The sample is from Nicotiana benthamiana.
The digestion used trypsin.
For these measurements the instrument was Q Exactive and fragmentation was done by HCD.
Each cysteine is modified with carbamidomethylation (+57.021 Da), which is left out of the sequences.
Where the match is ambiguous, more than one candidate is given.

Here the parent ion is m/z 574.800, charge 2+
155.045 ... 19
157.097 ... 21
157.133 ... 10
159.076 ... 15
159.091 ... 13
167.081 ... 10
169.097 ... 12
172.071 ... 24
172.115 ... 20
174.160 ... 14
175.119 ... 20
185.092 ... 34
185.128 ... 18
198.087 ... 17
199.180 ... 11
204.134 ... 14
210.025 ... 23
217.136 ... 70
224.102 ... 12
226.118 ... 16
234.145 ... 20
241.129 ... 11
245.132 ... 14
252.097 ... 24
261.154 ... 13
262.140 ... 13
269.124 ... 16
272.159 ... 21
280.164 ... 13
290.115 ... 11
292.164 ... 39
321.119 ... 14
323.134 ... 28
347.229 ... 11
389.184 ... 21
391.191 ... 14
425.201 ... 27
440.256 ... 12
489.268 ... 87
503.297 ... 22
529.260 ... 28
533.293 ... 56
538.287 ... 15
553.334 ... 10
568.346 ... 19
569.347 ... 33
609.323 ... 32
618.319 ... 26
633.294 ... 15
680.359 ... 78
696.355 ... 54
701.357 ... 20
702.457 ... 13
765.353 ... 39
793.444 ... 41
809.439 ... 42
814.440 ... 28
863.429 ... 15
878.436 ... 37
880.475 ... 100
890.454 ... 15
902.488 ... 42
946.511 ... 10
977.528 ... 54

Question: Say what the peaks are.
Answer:
  262.140 y2 +DK
  425.201 y3 +Y
  538.287 y4 +L
  609.323 y5 +A
  680.359 y6 +A
  793.444 y7 +I
  880.475 y8 +S
  977.528 y9 +P
  489.268 y9(2+)
  172.071 b2 +GN
  269.124 b3 +P
  155.045 b2-NH3
  252.097 b3-NH3
  241.129 a3
  272.159 internal-SIA
  553.334 internal-PSIAAL

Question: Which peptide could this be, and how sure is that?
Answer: GNPSIAALYDK
Posterior probability: 0.99

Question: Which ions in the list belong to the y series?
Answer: y2, y3, y4, y5, y6, y7, y8 and y9.

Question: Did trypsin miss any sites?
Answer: Missed sites: 0.

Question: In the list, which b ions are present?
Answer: b2 and b3.